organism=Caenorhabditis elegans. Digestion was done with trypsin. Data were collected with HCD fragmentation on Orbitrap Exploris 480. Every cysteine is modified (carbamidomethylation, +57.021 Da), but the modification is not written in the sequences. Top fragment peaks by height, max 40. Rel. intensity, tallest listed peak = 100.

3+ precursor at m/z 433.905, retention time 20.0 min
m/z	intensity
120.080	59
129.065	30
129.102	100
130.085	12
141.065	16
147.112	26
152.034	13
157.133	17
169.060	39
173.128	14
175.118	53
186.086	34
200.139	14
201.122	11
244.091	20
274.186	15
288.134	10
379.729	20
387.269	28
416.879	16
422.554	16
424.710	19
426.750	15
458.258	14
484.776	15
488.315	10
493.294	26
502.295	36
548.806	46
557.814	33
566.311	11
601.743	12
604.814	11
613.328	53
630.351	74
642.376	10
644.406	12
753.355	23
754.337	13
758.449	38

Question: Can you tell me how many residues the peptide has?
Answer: Residues: 11.

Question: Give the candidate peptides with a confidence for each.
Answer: GQENLKQDLVR
P(correct): 0.99
Other contenders: none found

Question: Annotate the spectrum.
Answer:
169.060,b_2-NH3
175.118,y_1
186.086,b_2
244.091,internal-EN
274.186,y_2
379.729,y_6++
387.269,y_3
484.776,y_8-NH3++
493.294,y_8++
502.295,y_4
548.806,y_9-H2O++
557.814,y_9++
613.328,y_5-NH3
630.351,y_5
758.449,y_6

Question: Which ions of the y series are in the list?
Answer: y1, y2, y3, y4, y5, y6, y8 and y9.

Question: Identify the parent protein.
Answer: Striatin N-terminal domain-containing protein (cash-1, A0A486WY88), residues 67 to 77.

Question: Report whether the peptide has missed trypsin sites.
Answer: Yes, 1: after K6.